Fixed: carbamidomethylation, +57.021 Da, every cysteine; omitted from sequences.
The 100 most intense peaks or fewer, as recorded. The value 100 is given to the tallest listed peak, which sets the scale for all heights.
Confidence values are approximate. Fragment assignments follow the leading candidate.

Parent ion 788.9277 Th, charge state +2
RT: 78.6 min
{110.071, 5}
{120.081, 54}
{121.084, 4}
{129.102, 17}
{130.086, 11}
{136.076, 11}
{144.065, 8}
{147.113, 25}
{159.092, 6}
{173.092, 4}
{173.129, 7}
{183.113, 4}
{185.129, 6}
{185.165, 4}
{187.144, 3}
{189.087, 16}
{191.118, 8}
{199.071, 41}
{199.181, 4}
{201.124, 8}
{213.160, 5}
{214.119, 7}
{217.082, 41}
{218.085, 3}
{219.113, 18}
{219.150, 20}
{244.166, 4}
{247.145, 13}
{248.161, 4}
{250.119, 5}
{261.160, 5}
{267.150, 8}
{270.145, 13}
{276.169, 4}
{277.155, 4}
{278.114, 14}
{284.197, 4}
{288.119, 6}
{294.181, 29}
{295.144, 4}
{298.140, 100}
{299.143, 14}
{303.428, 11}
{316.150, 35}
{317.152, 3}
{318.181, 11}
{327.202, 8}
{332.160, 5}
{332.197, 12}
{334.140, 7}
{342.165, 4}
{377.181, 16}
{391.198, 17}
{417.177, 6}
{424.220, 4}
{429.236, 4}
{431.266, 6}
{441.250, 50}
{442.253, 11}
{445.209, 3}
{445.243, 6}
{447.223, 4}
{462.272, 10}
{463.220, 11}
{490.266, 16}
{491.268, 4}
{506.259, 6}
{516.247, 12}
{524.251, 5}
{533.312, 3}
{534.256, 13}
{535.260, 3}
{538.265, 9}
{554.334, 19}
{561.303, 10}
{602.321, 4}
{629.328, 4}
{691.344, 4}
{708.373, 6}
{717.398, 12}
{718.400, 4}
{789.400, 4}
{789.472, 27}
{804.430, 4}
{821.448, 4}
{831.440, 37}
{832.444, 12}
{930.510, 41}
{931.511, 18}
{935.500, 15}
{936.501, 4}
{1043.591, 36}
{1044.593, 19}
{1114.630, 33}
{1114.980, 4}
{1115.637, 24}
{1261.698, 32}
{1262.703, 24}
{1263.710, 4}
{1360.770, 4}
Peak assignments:
120.081: immonium F
121.084: immonium F isotope
129.102: y1-H2O
130.086: y1-NH3
136.076: immonium Y
147.113: y1
173.129: int. TV-CO
183.113: int. TV-H2O
185.129: int. AL
185.165: int. LV-CO
189.087: a2
191.118: int. FA-CO
199.071: b2-H2O
201.124: int. TV
213.160: int. LV
214.119: int. VN
217.082: b2
218.085: b2 isotope
219.113: int. FA
219.150: int. VF-CO
247.145: int. VF
250.119: int. NY-CO
261.160: int. IF
267.150: int. FF-CO
276.169: y2-H2O
277.155: y2-NH3
278.114: int. NY
284.197: int. ALV
294.181: y2
295.144: int. FF
298.140: b3-H2O
299.143: b3-H2O isotope
316.150: b3
317.152: b3 isotope
318.181: int. VFA
327.202: int. LVN
332.197: int. FAL
377.181: int. VNY
391.198: int. NYI
424.220: y3-NH3
431.266: int. VFAL
441.250: y3
442.253: y3 isotope
445.209: b4-H2O
463.220: b4
490.266: int. LVNY
491.268: int. LVNY isotope
506.259: a5
516.247: b5-H2O
534.256: b5
535.260: b5 isotope
538.265: int. NYIF
554.334: y4
629.328: b6-H2O
717.398: y5
718.400: y5 isotope
831.440: y6
832.444: y6 isotope
930.510: y7
931.511: y7 isotope
1043.591: y8
1044.593: y8 isotope
1114.630: y9
1115.637: y9 isotope
1261.698: y10
1262.703: y10 isotope
1263.710: y10 2nd isotope
1360.770: y11
Likeliest peptide: DTVFALVNYIFFK
Chance of being right: 0.99
Chemical formula: C79H113N15O19 | Monoisotopic mass: 1575.8337 Da | Error: +4.5 ppm | Intensity explained: 84% | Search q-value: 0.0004 | Organism: Homo sapiens | Order not fixed by the main ion series: D1-T2

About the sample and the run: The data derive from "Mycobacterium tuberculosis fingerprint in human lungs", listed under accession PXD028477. Species in the dataset: Homo sapiens and Mycobacterium tuberculosis H37Rv. The protease here was trypsin. MS used: Q Exactive HF-X.